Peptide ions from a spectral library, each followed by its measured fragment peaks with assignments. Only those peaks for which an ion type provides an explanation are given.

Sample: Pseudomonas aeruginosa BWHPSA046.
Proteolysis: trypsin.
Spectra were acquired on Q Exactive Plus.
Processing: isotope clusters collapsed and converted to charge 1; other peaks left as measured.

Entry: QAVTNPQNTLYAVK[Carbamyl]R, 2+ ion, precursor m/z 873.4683
1232.671 : 100 [y10] | 1447.760 : 24 [y12] | 1215.647 : 24 [y10-NH3] | 299.171 : 22 [b3] | 200.103 : 16 [b2] | 679.389 : 13 [y5]
1007.560 : 13 [y8] | 1346.717 : 10 [y11] | 516.325 : 9 [y4] | 893.516 : 8 [y7] | 496.250 : 7 [b5-H2O] | 792.471 : 7 [y6]
346.219 : 7 [y2] | 282.143 : 6 [b3-NH3] | 175.119 : 6 [y1] | 172.108 : 6 [a2] | 497.238 : 5 [b5-NH3] | 182.092 : 5 [b2-H2O]
216.098 : 4 [int TN] | 382.207 : 4 [b4-H2O] | 445.289 : 4 [y3] | 400.218 : 4 [b4] | 383.191 : 4 [b4-NH3] | 514.262 : 4 [b5]
226.119 : 4 [int PQ] | 281.161 : 4 [b3-H2O] | 340.162 : 4 [int NPQ] | 198.087 : 4 [int TN-H2O] | 1135.625 : 3 [y9] | 1118.600 : 3 [y9-NH3]
1329.689 : 3 [y11-NH3] | 297.156 : 3 [int VTN-H2O] | 990.543 : 2 [y8-NH3] | 271.175 : 2 [a3] | 1430.733 : 2 [y12-NH3] | 183.077 : 2 [b2-NH3]
243.108 : 2 [int QN] | 315.167 : 2 [int VTN] | 171.113 : 1 [int AV]
P(correct): 90%